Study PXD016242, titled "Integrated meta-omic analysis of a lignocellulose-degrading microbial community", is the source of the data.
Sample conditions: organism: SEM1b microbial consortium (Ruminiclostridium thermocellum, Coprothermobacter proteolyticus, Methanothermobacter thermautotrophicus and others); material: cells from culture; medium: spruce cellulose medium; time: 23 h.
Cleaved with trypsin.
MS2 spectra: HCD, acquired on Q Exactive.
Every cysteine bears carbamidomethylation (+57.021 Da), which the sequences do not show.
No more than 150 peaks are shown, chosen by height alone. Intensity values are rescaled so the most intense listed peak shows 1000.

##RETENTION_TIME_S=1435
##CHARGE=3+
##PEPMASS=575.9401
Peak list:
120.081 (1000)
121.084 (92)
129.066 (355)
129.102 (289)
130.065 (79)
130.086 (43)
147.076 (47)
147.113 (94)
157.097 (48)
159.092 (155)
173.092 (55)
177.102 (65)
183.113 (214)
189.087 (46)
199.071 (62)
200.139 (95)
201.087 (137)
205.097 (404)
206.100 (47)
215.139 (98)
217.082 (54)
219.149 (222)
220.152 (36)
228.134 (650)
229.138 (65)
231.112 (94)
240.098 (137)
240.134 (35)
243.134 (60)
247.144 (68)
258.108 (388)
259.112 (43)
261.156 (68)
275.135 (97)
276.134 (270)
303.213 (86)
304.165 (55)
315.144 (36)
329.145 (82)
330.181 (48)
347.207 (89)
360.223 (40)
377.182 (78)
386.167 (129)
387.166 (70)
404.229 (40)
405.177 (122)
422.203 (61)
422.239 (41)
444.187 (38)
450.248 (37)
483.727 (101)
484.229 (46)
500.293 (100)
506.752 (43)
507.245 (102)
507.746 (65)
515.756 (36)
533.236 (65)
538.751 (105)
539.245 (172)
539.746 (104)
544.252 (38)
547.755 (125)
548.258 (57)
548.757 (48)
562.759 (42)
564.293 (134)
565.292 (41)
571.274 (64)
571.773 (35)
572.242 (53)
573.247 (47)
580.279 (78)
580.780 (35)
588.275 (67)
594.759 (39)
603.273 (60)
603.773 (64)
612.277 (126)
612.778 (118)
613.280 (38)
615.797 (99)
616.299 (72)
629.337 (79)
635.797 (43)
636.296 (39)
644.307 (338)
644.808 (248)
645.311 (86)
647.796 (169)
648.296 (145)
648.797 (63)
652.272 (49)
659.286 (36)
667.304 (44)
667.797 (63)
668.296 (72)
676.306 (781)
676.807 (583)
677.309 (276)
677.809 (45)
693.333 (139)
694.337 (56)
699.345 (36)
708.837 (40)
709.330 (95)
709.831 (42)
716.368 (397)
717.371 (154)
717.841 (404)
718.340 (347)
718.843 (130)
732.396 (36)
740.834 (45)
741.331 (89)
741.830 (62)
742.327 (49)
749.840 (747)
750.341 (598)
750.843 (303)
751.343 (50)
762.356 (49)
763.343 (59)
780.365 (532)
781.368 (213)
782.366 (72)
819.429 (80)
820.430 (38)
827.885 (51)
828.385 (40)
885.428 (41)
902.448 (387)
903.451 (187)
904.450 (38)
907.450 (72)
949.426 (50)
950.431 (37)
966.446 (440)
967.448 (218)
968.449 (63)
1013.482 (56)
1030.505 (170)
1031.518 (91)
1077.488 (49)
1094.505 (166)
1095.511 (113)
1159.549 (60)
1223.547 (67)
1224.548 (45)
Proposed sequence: AGVFGAEQWSENM(ox)RK [0.99]
Formula: C74H112N22O24S
Mass error: +2.6 ppm
Protein match: Phenylacetate-coenzyme A ligase (Cthe_0615, A3DD21)
Taxon: Acetivibrio thermocellus
Order not fixed by the main ion series: none
What each peak is: 120.081 [imm F], 121.084 [imm F isotope], 129.066 [b2], 129.102 [y1-H2O], 130.086 [y1-NH3], 147.113 [y1], 157.097 [internal-GV], 159.092 [imm W], 173.092 [internal-AE-CO], 177.102 [internal-FG-CO], 189.087 [internal-SE-CO], 199.071 [internal-SE-H2O], 200.139 [a3], 201.087 [internal-AE], 205.097 [internal-FG], 206.100 [internal-FG isotope], 217.082 [internal-SE], 219.149 [internal-VF-CO], 220.152 [internal-VF-CO isotope], 228.134 [b3], 229.138 [b3 isotope], 240.098 [internal-EQ-H2O], 247.144 [internal-VF], 258.108 [internal-EQ], 259.112 [internal-EQ isotope], 276.134 [internal-FGA], 303.213 [y2], 304.165 [internal-GVF], 315.144 [internal-QW], 329.145 [internal-AEQ], 386.167 [internal-GAEQ], 387.166 [internal-GAEQ isotope], 405.177 [internal-FGAE], 444.187 [internal-EQW], 450.248 [y3], 483.727 [y7++], 484.229 [y7++ isotope], 500.293 [y4-CH4SO], 515.756 [y8-CH4SO++], 538.751 [y8-H2O++], 539.245 [y8-NH3++], 539.746 [y8-NH3++ isotope], 547.755 [y8++], 548.258 [y8++ isotope], 548.757 [y8++ 2nd isotope], 564.293 [y4], 565.292 [y4 isotope], 580.279 [y9-CH4SO++], 580.780 [y9-CH4SO++ isotope], 603.273 [y9-H2O++], 603.773 [y9-H2O++ isotope], 612.277 [y9++], 612.778 [y9++ isotope], 613.280 [y9++ 2nd isotope], 615.797 [y10-CH4SO++], 616.299 [y10-CH4SO++ isotope], 629.337 [y5-CH4SO], 644.307 [y11-CH4SO++], 644.808 [y11-CH4SO++ isotope], 645.311 [y11-CH4SO++ 2nd isotope], 647.796 [y10++], 648.296 [y10++ isotope], 648.797 [y10++ 2nd isotope], 667.304 [y11-H2O++], 667.797 [y11-NH3++], 668.296 [y11-NH3++ isotope], 676.306 [y11++], 676.807 [y11++ isotope], 677.309 [y11++ 2nd isotope], 677.809 [y11++ 3rd isotope], 693.333 [y5], 694.337 [y5 isotope], 716.368 [y6-CH4SO], 717.371 [y6-CH4SO isotope], 717.841 [y12-CH4SO++], 718.340 [y12-CH4SO++ isotope], 718.843 [y12-CH4SO++ 2nd isotope], 740.834 [y12-H2O++], 741.331 [y12-NH3++], 741.830 [y12-NH3++ isotope], 742.327 [y12-NH3++ 2nd isotope], 749.840 [y12++], 750.341 [y12++ isotope], 750.843 [y12++ 2nd isotope], 751.343 [y12++ 3rd isotope], 762.356 [y6-H2O], 763.343 [y6-NH3], 780.365 [y6], 781.368 [y6 isotope], 782.366 [y6 2nd isotope], 827.885 [y14++], 828.385 [y14++ isotope], 902.448 [y7-CH4SO], 903.451 [y7-CH4SO isotope], 904.450 [y7-CH4SO 2nd isotope], 949.426 [y7-NH3], 950.431 [y7-NH3 isotope], 966.446 [y7], 967.448 [y7 isotope], 968.449 [y7 2nd isotope], 1030.505 [y8-CH4SO], 1094.505 [y8], 1095.511 [y8 isotope], 1159.549 [y9-CH4SO], 1223.547 [y9], 1224.548 [y9 isotope]